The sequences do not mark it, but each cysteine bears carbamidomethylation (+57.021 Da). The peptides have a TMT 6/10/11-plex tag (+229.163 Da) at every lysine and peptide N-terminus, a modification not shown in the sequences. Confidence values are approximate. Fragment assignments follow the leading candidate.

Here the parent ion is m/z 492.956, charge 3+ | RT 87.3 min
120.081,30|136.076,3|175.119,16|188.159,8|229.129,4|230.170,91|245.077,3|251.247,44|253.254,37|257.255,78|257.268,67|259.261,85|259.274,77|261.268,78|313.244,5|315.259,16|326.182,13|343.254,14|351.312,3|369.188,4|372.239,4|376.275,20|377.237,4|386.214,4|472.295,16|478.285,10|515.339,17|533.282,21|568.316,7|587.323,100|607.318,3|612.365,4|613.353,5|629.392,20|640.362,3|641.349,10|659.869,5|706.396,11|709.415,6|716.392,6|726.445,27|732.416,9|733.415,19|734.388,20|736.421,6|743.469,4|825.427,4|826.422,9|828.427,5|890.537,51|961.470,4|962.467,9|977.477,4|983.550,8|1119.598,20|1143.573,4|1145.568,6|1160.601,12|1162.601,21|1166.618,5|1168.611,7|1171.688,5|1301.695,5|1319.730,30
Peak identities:
y1: 376.28
y4: 743.47
y4^2: 372.24
y5: 890.54
b1: 343.25
b2: 472.30
b3: 587.32
b4: 734.39
y3-NH3: 629.39
y4-NH3: 726.45
a1: 315.26
a4: 706.40
immonium F: 120.08
whole tag: 230.17
Candidate: IEDFPNRK 98%
Elemental formula: C61[13C]8H111N15[15N]2O18
Calculated monoisotopic mass: 1475.8502 Da
Share of listed intensity explained: 34%
Bonds covered: 5 of 7
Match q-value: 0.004
Taxon: Mytilus galloprovincialis
Precursor neutral mass: 1475.846 Da
Termini: one end was not made by the enzyme
Order taken from the database: P5-R7

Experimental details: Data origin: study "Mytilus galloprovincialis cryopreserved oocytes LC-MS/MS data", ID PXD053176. The sample was sourced from Mytilus galloprovincialis. The sample: material: oocytes; multiplexed conditions: seawater control, DMSO 1.5 M, ethylene glycol 1.5 M, each cryoprotectant with flash freezing or monitored slow freezing; fraction: 5. Digested with trypsin. Source instrument: LTQ Orbitrap Elite.